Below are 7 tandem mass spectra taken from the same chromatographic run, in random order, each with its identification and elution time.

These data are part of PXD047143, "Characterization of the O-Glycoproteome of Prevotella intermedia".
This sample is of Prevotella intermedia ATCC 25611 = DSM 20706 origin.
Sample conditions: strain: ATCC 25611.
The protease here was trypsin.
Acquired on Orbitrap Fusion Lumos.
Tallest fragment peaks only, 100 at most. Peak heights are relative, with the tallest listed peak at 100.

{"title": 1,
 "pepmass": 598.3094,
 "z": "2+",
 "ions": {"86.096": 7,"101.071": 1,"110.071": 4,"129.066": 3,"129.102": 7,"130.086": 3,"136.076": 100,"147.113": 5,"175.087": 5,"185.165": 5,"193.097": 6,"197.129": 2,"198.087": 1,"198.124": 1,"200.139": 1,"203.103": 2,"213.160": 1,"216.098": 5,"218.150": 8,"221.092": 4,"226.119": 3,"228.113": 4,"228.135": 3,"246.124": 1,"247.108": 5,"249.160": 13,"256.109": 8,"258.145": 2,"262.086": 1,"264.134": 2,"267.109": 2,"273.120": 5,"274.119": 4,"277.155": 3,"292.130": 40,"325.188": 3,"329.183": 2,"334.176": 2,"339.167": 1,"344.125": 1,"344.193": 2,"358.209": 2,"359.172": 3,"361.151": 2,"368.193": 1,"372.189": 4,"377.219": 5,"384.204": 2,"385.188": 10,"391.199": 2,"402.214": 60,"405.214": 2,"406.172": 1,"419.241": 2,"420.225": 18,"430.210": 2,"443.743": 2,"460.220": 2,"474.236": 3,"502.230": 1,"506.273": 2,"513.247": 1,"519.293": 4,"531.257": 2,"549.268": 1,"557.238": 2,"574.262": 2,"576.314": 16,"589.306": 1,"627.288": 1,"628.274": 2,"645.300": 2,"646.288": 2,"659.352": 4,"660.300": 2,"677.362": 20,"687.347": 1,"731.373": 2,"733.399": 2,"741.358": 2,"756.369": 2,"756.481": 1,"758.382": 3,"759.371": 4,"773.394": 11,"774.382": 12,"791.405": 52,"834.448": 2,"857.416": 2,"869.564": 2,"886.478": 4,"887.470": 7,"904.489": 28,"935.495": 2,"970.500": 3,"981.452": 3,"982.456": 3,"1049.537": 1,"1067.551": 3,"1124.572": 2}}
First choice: AGYLNTGVW[Oxidation]AK, probability 0.90
What each peak is: 86.096: imm L/I | 101.071: a2 | 129.066: b2 | 129.102: y1-H2O | 130.086: y1-NH3 | 136.076: imm Y | 147.113: y1 | 193.097: internal GY-CO | 198.087: internal NT-H2O | 200.139: y2-H2O | 216.098: internal NT | 218.150: y2 | 221.092: internal GY | 228.135: internal LN | 249.160: internal YL-CO | 258.145: internal TGV | 264.134: a3 | 273.120: internal NTG | 274.119: b3-H2O | 277.155: internal YL | 292.130: b3 | 329.183: internal LNT | 334.176: internal GYL | 359.172: internal GVW[Oxidation] | 372.189: internal NTGV | 377.219: a4 | 391.199: internal YLN | 402.214: y3-H2O | 405.214: b4 | 420.225: y3 | 430.210: internal GVW[Oxidation]A | 443.743: y8-H2O++ | 460.220: internal TGVW[Oxidation] | 502.230: b5-NH3 | 519.293: y4 | 576.314: y5 | 589.306: p-H2O++ | 659.352: y6-H2O | 660.300: b7-NH3 | 677.362: y6 | 758.382: b8-H2O | 759.371: b8-NH3 | 773.394: y7-H2O | 774.382: y7-NH3 | 791.405: y7 | 886.478: y8-H2O | 887.470: y8-NH3 | 904.489: y8 | 1049.537: y9-H2O | 1067.551: y9 | 1124.572: y10
Elution time: 29.8 minutes

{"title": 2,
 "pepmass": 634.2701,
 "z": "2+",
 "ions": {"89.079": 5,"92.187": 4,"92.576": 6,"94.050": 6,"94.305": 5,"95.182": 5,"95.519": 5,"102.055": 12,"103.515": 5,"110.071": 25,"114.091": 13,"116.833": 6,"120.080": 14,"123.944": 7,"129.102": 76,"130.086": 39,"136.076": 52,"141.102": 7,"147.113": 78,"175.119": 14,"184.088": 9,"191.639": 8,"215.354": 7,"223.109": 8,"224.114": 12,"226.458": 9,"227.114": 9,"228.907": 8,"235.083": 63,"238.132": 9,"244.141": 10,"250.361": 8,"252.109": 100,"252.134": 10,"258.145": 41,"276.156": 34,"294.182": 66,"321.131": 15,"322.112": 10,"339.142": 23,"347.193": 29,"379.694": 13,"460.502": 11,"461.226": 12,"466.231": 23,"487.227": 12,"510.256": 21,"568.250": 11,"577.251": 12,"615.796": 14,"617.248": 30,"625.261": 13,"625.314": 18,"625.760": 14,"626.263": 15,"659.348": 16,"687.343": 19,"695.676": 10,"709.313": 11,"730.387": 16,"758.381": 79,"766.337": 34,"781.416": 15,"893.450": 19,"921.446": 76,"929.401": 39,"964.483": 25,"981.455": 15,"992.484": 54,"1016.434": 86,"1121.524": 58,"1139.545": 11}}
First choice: NHSYGAGDGDFK, probability 0.99
What each peak is: 110.071: imm H | 120.080: imm F | 129.102: y1-H2O | 130.086: y1-NH3 | 136.076: imm Y | 147.113: y1 | 224.114: a2 | 235.083: b2-NH3 | 252.109: b2 | 294.182: y2 | 321.131: b3-H2O | 322.112: b3-NH3 | 339.142: b3 | 466.231: y4 | 568.250: y11-H2O++ | 577.251: y11++ | 625.261: p-H2O++ | 625.760: p-NH3++ | 626.263: p-NH3++ isotope | 709.313: y7 | 766.337: y8 | 929.401: y9 | 1016.434: y10
Elution time: 20.5 minutes

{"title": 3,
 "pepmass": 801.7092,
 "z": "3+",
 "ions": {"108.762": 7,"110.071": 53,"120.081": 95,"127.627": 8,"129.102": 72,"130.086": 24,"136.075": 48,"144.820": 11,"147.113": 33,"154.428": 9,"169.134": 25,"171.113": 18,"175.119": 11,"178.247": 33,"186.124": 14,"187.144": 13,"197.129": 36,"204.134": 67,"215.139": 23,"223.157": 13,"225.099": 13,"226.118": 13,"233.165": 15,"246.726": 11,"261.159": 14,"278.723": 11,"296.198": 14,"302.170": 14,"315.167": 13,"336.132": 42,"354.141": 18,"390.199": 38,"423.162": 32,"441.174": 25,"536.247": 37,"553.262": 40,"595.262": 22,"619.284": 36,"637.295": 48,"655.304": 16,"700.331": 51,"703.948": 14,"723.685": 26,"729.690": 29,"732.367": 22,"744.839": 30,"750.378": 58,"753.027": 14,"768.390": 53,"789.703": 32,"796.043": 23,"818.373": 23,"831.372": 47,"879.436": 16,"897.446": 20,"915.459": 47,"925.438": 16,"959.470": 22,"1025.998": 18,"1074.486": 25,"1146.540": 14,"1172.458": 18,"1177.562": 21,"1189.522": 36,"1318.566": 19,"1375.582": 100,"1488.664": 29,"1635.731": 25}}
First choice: ESHSITIFIGEDDKMFYGEGK, probability 0.99
What each peak is: 110.071: imm H | 120.081: imm F | 129.102: y1-H2O | 130.086: y1-NH3 | 136.075: imm Y | 147.113: y1 | 171.113: internal IG | 186.124: y2-H2O | 187.144: internal IT-CO | 197.129: internal IT-H2O | 204.134: y2 | 215.139: internal IT | 225.099: internal SH | 233.165: internal IF-CO | 261.159: internal IF | 302.170: internal SIT | 315.167: y3-H2O | 336.132: b3-H2O | 354.141: b3 | 390.199: y4 | 423.162: b4-H2O | 441.174: b4 | 536.247: b5-H2O | 553.262: y5 | 595.262: y10++ | 637.295: b6-H2O | 655.304: b6 | 700.331: y6 | 729.690: y19+++ | 744.839: y13++ | 750.378: b7-H2O | 768.390: b7 | 796.043: p-NH3+++ | 818.373: y14++ | 831.372: y7 | 897.446: b8-H2O | 915.459: b8 | 925.438: y16++ | 959.470: y8 | 1074.486: y9 | 1189.522: y10 | 1318.566: y11 | 1375.582: y12 | 1488.664: y13 | 1635.731: y14
Elution time: 42.1 minutes

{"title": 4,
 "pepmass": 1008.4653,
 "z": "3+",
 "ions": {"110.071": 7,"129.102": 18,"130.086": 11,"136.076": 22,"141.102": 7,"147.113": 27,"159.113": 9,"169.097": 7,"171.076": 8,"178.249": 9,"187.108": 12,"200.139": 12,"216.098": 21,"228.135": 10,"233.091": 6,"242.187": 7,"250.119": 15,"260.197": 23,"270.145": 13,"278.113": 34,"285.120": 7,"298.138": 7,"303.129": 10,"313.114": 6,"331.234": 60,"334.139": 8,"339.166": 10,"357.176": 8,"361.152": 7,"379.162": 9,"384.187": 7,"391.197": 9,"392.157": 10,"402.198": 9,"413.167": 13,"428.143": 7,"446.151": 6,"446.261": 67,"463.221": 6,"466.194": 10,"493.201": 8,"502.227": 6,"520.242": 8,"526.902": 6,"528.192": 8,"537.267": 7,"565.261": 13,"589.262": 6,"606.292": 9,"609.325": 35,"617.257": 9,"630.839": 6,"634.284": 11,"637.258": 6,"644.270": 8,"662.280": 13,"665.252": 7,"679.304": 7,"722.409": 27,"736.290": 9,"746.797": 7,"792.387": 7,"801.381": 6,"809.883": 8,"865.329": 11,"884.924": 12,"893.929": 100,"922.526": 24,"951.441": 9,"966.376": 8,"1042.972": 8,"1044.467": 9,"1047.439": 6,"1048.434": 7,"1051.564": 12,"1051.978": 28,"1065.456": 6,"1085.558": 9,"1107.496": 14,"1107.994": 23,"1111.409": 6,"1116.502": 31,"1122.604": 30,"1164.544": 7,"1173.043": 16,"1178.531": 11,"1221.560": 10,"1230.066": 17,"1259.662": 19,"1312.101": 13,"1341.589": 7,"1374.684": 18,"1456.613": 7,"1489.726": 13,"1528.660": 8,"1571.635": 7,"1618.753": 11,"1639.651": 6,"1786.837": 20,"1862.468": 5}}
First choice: VSTNYNIESNDPAEDDHAETVLYN[Deamidated]ALK, probability 0.99
What each peak is: 110.071: imm H | 129.102: y1-H2O | 130.086: y1-NH3 | 136.076: imm Y | 147.113: y1 | 159.113: a2 | 169.097: b2-H2O | 187.108: b2 | 200.139: internal NI-CO | 216.098: internal TN | 228.135: internal NI | 242.187: y2-H2O | 250.119: internal NY-CO | 260.197: y2 | 270.145: b3-H2O | 278.113: internal NY | 285.120: internal STN-H2O | 298.138: internal PAE | 303.129: internal STN | 331.234: y3 | 339.166: internal NIE-H2O | 357.176: internal NIE | 361.152: internal TNY-H2O | 379.162: internal TNY | 384.187: b4-H2O | 391.197: internal YNI | 392.157: internal NYN | 402.198: b4 | 413.167: internal DPAE | 446.151: internal ESND | 446.261: y4 | 463.221: internal LYN[Deamidated]A | 466.194: internal STNY | 493.201: internal TNYN | 520.242: internal YNIE | 528.192: internal PAEDD | 537.267: a5 | 565.261: b5 | 609.325: y5 | 662.280: b6-NH3 | 665.252: internal PAEDDH | 679.304: b6 | 722.409: y6 | 792.387: b7 | 809.883: y14++ | 884.924: y16-H2O++ | 893.929: y16++ | 922.526: y8 | 951.441: y17++ | 1042.972: y19-H2O++ | 1051.564: y9 | 1051.978: y19++ | 1107.496: y20-H2O++ | 1107.994: y20-NH3++ | 1116.502: y20++ | 1122.604: y10 | 1173.043: y21++ | 1221.560: y22-NH3++ | 1230.066: y22++ | 1259.662: y11 | 1374.684: y12 | 1489.726: y13 | 1618.753: y14 | 1786.837: y16
Elution time: 40.6 minutes

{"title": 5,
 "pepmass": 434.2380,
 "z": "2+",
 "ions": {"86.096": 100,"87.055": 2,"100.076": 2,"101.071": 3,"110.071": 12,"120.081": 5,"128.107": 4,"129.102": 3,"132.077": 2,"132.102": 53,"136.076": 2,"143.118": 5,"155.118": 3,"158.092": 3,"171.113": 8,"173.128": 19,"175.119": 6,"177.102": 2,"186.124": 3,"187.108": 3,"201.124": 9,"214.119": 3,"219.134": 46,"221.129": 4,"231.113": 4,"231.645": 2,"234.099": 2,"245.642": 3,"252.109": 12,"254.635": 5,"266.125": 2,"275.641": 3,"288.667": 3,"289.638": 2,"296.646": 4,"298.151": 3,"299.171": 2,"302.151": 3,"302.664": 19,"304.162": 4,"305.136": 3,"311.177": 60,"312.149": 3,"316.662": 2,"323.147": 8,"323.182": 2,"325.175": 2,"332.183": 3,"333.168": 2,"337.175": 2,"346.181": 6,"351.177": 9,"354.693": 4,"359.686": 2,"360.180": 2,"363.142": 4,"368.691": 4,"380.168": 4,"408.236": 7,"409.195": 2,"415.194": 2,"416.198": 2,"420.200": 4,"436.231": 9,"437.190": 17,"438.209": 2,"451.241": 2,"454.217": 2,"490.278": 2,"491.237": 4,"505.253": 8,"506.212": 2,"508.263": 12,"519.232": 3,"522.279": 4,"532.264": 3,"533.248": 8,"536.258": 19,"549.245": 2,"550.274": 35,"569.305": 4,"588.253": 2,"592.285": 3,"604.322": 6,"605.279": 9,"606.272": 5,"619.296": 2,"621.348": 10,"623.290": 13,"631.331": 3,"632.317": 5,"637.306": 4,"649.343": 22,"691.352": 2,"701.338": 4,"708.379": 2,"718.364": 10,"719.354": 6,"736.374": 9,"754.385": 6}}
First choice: LGQHNVSL, probability 0.99
What each peak is: 86.096: imm L/I | 87.055: imm N | 101.071: imm Q | 110.071: imm H | 132.102: y1 | 143.118: a2 | 171.113: b2 | 186.124: internal NV-CO | 187.108: internal VS | 201.124: y2-H2O | 214.119: internal NV | 219.134: y2 | 252.109: internal HN | 266.125: internal QH | 275.641: b5++ | 299.171: b3 | 316.662: b6-NH3++ | 323.147: internal GQH | 325.175: b6++ | 351.177: internal HNV | 359.686: b7-H2O++ | 360.180: b7-NH3++ | 368.691: b7++ | 380.168: internal QHN | 408.236: a4 | 436.231: b4 | 437.190: internal GQHN | 438.209: internal HNVS | 522.279: a5 | 532.264: b5-H2O | 533.248: b5-NH3 | 550.274: b5 | 569.305: y5 | 621.348: a6 | 631.331: b6-H2O | 632.317: b6-NH3 | 649.343: b6 | 708.379: a7 | 718.364: b7-H2O | 719.354: b7-NH3 | 736.374: b7 | 754.385: y7
Elution time: 25.3 minutes

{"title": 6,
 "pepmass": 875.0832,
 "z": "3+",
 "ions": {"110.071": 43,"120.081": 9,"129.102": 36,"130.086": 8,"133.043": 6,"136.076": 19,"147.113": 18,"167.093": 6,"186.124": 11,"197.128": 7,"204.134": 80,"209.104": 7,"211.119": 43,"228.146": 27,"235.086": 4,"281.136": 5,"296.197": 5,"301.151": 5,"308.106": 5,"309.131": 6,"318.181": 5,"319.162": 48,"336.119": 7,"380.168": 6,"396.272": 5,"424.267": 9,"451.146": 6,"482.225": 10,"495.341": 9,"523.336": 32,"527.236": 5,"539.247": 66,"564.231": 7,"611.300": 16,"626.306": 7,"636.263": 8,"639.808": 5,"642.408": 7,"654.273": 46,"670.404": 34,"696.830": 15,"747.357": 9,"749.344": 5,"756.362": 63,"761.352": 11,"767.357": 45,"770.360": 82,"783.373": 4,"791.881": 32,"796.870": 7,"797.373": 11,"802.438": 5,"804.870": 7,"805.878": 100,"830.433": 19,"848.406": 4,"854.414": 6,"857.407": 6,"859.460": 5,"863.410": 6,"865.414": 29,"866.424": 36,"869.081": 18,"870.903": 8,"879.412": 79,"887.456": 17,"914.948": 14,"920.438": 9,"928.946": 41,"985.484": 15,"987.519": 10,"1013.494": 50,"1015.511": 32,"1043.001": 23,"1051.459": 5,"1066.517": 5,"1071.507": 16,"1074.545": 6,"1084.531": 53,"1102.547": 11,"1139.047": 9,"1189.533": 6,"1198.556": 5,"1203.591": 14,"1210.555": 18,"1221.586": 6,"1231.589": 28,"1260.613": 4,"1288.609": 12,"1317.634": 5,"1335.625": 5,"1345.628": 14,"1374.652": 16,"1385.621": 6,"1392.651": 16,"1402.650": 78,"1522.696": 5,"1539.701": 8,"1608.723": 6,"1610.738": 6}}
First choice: ARPVVFC[Carbamidomethyl]GQSEGGGHAFVIDGYDGK, probability 0.99
What each peak is: 110.071: imm H | 120.081: imm F | 129.102: y1-H2O | 130.086: y1-NH3 | 133.043: imm C(cam) | 136.076: imm Y | 147.113: y1 | 186.124: y2-H2O | 197.128: internal PV | 204.134: y2 | 209.104: internal HA | 211.119: b2-NH3 | 228.146: b2 | 296.197: internal PVV | 301.151: y3-H2O | 308.106: internal FC[Carbamidomethyl] | 309.131: internal GGGH | 318.181: internal AFV | 319.162: y3 | 336.119: internal DGY | 396.272: a4 | 424.267: b4 | 451.146: internal DGYD | 482.225: y4 | 495.341: a5 | 523.336: b5 | 539.247: y5 | 611.300: y11++ | 636.263: y6-H2O | 639.808: y12++ | 642.408: a6 | 654.273: y6 | 670.404: b6 | 696.830: y14++ | 749.344: y7-H2O | 761.352: y15++ | 767.357: y7 | 770.360: b15++ | 796.870: b16-H2O++ | 797.373: b16-H2O++ isotope | 802.438: a7 | 804.870: y16++ | 805.878: b16++ | 830.433: b7 | 859.460: a8 | 866.424: y8 | 869.081: p-H2O+++ | 870.903: b17-NH3++ | 879.412: b17++ | 887.456: b8 | 920.438: b18-NH3++ | 928.946: b18++ | 985.484: b19++ | 987.519: a9 | 1013.494: y9 | 1015.511: b9 | 1043.001: b20++ | 1066.517: y10-H2O | 1071.507: b21++ | 1074.545: a10 | 1084.531: y10 | 1102.547: b10 | 1198.556: y23++ | 1203.591: a11 | 1210.555: b23++ | 1221.586: y11 | 1231.589: b11 | 1260.613: a12 | 1288.609: b12 | 1317.634: y13-H2O | 1335.625: y13 | 1345.628: b13 | 1374.652: y14-H2O | 1385.621: b14-NH3 | 1392.651: y14 | 1402.650: b14 | 1522.696: b15-NH3 | 1539.701: b15 | 1608.723: y16 | 1610.738: b16
Elution time: 33.6 minutes

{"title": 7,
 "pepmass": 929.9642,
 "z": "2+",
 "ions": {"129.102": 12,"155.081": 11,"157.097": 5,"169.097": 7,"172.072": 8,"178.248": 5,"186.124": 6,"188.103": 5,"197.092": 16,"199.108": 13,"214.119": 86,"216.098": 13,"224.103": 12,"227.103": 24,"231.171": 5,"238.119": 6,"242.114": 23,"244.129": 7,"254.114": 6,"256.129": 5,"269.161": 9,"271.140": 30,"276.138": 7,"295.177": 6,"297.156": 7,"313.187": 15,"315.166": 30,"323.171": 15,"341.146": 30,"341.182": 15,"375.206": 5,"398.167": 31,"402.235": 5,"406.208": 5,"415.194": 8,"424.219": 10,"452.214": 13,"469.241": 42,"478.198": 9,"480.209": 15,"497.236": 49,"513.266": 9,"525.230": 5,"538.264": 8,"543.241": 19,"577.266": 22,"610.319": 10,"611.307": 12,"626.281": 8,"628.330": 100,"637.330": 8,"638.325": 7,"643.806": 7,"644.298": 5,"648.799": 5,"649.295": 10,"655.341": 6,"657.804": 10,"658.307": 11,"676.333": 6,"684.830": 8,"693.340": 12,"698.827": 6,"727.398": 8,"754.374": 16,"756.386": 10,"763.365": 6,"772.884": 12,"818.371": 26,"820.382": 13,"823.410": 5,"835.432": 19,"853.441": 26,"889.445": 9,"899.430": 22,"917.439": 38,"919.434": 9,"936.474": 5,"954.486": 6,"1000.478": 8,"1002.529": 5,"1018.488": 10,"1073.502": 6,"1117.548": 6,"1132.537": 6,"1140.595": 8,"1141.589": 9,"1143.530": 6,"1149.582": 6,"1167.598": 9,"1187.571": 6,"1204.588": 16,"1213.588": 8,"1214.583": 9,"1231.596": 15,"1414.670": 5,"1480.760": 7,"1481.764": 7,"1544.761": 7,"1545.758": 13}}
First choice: VNTPGSVSDM[Oxidation]KVPENGVL, probability 0.99
What each peak is: 186.124: a2 | 197.092: b2-NH3 | 214.119: b2 | 224.103: internal PGS-H2O | 231.171: y2 | 238.119: internal TPG-H2O | 242.114: internal PGS | 244.129: internal GSV | 256.129: internal TPG | 271.140: internal NGV | 297.156: b3-H2O | 315.166: b3 | 341.146: internal PEN | 341.182: internal PGSV | 375.206: internal M[Oxidation]KV | 398.167: internal PENG | 402.235: y4 | 452.214: b5-NH3 | 469.241: b5 | 478.198: internal SDM[Oxidation]K | 497.236: internal PENGV | 513.266: y5-H2O | 538.264: b6-H2O | 543.241: internal PGSVSD | 610.319: y6-H2O | 611.307: y6-NH3 | 628.330: y6 | 637.330: b7-H2O | 655.341: b7 | 727.398: y7 | 772.884: y15++ | 823.410: y16++ | 1002.529: y9 | 1117.548: y10 | 1132.537: b11 | 1140.595: y11-CH4SO | 1141.589: y11-CH4SO isotope | 1167.598: b12-CH4SO | 1187.571: y11-NH3 | 1204.588: y11 | 1213.588: b12-H2O | 1214.583: b12-NH3 | 1231.596: b12 | 1480.760: y15-CH4SO | 1481.764: y15-CH4SO isotope | 1544.761: y15 | 1545.758: y15 isotope
Elution time: 34.2 minutes